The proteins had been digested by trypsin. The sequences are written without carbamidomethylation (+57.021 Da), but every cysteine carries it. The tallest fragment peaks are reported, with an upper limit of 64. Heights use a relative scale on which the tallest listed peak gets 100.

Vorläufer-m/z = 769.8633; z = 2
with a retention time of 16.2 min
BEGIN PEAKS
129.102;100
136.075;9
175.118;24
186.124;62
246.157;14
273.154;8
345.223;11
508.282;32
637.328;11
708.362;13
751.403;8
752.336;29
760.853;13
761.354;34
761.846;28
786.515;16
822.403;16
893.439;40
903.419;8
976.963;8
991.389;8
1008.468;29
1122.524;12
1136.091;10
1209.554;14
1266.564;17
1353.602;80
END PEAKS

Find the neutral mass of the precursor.
Evaluating 2 × (m/z − 1.00728) gives 1537.712 Da.

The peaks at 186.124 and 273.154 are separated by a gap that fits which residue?
The distance between the peaks is 87.030, which fits the residue mass of serine (S), 87.032.

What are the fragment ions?
136.075 Imm-Y; 175.118 y1; 186.124 b2; 246.157 y2; 273.154 b3; 345.223 y3; 508.282 y4; 637.328 y5; 708.362 y6; 760.853 precursor-H2O^2; 761.354 precursor-NH3^2; 822.403 y7; 893.439 y8; 1008.468 y9; 1122.524 y10; 1209.554 y11; 1266.564 y12; 1353.602 y13

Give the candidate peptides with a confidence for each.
{"GKSGSNDANAEYVAR": 0.99}

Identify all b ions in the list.
b2 and b3.

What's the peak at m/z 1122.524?
m/z 1122.524 is assigned as y10, that is, the last 10 residues (NDANAEYVAR), charge 1+.